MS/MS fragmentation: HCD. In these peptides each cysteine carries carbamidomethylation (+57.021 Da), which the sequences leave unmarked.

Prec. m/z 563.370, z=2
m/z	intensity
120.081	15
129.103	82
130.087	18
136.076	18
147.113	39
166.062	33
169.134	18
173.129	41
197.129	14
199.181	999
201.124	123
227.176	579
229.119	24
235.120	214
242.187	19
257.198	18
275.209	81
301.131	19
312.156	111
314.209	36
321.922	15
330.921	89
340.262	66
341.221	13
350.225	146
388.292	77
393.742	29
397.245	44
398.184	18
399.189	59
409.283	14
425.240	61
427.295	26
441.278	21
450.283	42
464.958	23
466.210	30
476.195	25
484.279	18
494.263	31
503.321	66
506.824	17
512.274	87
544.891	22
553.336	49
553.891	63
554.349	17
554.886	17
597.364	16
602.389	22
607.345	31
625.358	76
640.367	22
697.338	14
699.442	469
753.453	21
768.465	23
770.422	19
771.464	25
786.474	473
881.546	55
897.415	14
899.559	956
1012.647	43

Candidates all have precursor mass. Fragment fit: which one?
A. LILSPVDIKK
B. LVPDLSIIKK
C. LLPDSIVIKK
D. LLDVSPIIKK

Option A.

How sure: 99%
Peak annotations: 129.103 is y1-H2O+, 130.087 is y1-NH3+, 147.113 is y1+, 169.134 is internal-PV-CO, 173.129 is internal-LS-CO, 197.129 is internal-PV, 199.181 is a2+, 201.124 is internal-LS, 227.176 is b2+, 229.119 is internal-DI, 242.187 is internal-IK, 257.198 is y2-H2O+, 275.209 is y2+, 312.156 is internal-PVD, 314.209 is internal-ILS, 340.262 is b3+, 341.221 is y6-H2O++, 350.225 is y6++, 388.292 is y3+, 393.742 is y7++, 397.245 is internal-LSPV, 399.189 is internal-SPVD, 409.283 is b4-H2O+, 425.240 is internal-PVDI, 427.295 is b4+, 441.278 is y8-H2O++, 450.283 is y8++, 503.321 is y4+, 506.824 is y9++, 553.336 is internal-PVDIK, 602.389 is y5+, 699.442 is y6+, 768.465 is y7-H2O+, 786.474 is y7+, 881.546 is y8-H2O+, 899.559 is y8+, 1012.647 is y9+